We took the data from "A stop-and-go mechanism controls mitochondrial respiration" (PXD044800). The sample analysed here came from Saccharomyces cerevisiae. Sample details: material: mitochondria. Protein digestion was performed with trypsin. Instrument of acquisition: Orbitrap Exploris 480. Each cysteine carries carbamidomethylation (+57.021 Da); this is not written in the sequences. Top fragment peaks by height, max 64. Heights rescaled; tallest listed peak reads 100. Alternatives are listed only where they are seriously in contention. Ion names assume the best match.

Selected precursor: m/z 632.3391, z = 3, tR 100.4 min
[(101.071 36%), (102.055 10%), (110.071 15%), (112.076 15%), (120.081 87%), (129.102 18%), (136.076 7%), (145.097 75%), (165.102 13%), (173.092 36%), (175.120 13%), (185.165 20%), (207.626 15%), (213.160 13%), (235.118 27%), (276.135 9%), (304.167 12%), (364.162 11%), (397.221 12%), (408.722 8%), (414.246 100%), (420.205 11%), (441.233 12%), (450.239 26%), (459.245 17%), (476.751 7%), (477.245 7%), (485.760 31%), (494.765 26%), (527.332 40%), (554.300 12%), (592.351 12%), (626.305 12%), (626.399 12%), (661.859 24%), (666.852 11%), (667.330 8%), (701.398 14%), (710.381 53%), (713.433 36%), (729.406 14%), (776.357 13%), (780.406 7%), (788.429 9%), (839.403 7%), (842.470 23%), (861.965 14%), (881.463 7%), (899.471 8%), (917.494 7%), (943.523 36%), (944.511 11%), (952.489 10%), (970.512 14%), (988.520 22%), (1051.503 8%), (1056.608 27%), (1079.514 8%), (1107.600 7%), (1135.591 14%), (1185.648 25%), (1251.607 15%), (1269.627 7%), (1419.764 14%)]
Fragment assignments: 175.120 y1 +R; 414.246 y4 +PAA; 207.626 y4^2; 527.332 y5 +L; 626.399 y6 +V; 713.433 y7 +S; 842.470 y8 +E; 943.523 y9 +T; 1056.608 y10 +L; 1185.648 y11 +E; 661.859 y12^2 +H; 1419.764 y13 +P; 710.381 y13^2; 788.429 y14^2 +K(fo); 861.965 y15^2 +F; 173.092 b2 +TA; 839.403 b7; 420.205 b7^2; 952.489 b8 +L; 476.751 b8^2; 1269.627 b11 +TES; 397.221 y4-17; 1251.607 b11-18; 626.305 b11-18^2; 145.097 a2; 185.165 internal VL-28; 213.160 internal VL; 235.118 internal PH; 304.167 internal FK(fo); 364.162 internal PHE; 477.245 internal PHEL; 102.055 imm E; 110.071 imm H; 120.081 imm F
ID: TAFK(fo)PHELTESVLPAAR [90%]
PTMs: formylation on K4; Explained intensity: 67%; Backbone bonds with an ion: 13 of 16; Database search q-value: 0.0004; From protein: Cytochrome b-c1 complex subunit 2, mitochondrial (QCR2, P07257); Residues: 112-128; Residues the ladder does not order: T1-A2, P14-A16